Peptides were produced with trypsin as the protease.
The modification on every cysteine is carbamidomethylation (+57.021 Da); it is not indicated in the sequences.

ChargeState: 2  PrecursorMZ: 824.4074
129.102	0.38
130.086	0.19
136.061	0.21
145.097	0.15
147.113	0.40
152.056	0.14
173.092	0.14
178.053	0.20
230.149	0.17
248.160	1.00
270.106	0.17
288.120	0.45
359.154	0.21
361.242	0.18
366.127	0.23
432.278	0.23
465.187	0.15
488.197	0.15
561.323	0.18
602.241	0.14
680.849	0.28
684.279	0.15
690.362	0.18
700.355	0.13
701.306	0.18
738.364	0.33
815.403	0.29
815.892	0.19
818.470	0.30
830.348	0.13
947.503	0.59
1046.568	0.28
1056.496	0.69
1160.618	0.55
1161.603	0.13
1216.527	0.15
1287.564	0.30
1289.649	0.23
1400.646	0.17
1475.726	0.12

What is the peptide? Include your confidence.
1) ATDAENVEKEEAITK - 99%

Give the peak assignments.
y1-H2O at 129.102 | y1-NH3 at 130.086 | a2 at 145.097 | y1 at 147.113 | b2 at 173.092 | y2-H2O at 230.149 | y2 at 248.160 | b3-H2O at 270.106 | b3 at 288.120 | b4 at 359.154 | y3 at 361.242 | y4 at 432.278 | b5 at 488.197 | y5 at 561.323 | b6 at 602.241 | y12++ at 680.849 | b7-NH3 at 684.279 | y6 at 690.362 | b7 at 701.306 | y13++ at 738.364 | p-H2O++ at 815.403 | p-NH3++ at 815.892 | y7 at 818.470 | b8 at 830.348 | y8 at 947.503 | y9 at 1046.568 | y10 at 1160.618 | b11 at 1216.527 | b12 at 1287.564 | y11 at 1289.649 | b13 at 1400.646 | y13 at 1475.726

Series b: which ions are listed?
b2, b3, b4, b5, b6, b7, b8, b11, b12 and b13.

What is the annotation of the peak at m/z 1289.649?
m/z 1289.649 = y11; the last 11 residues (ENVEKEEAITK), charge 1+.